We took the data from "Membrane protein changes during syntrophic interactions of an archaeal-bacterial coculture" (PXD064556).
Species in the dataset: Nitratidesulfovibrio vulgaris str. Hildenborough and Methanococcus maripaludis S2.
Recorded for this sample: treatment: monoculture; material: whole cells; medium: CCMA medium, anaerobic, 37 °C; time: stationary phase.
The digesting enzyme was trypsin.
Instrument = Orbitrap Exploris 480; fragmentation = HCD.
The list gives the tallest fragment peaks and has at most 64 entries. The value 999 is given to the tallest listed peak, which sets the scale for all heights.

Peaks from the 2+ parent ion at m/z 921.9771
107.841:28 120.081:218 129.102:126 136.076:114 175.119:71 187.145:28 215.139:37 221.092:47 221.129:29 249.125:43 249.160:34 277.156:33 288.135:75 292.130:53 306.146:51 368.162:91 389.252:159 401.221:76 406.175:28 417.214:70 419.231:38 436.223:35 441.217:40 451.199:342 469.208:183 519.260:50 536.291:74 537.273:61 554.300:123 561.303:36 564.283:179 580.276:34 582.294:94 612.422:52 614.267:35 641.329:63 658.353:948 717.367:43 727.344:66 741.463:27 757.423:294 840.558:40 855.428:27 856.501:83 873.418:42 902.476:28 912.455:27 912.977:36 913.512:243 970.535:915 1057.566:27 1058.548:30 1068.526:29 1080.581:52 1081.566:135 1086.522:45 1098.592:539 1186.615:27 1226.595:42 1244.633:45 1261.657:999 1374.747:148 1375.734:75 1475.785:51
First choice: YGFTIYQGGVVPGDTLR
Match probability: 99%
Next best: none in contention
Mods: none; Intensity explained: 86%; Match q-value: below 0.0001; Neutral mass: 1841.940 Da
Matched peaks: {"y1": 175.119, "y3": 389.252, "y5": 561.303, "y6": 658.353, "y7": 757.423, "y9": 913.512, "y10": 970.535, "y11": 1098.592, "y12": 1261.657, "y13": 1374.747, "y14": 1475.785, "b2": 221.092, "b3": 368.162, "b4": 469.208, "b5": 582.294, "b7": 873.418, "b10": 1086.522, "y6-17": 641.329, "y11-18": 1080.581, "y11-17": 1081.566, "y12-17": 1244.633, "b4-18": 451.199, "b5-18": 564.283, "b6-18": 727.344, "b10-18": 1068.526, "a4": 441.217, "a5": 554.300, "prec-18^2": 912.977, "internal TI-28": 187.145, "internal TI": 215.139, "internal FT-28": 221.129, "internal FT": 249.125, "internal IY-28": 249.160, "internal IY": 277.156, "internal GFT-18": 288.135, "internal YQ": 292.130, "internal GFT": 306.146, "internal YQGG": 406.175, "internal GFTI": 419.231, "F immonium": 120.081, "Y immonium": 136.076}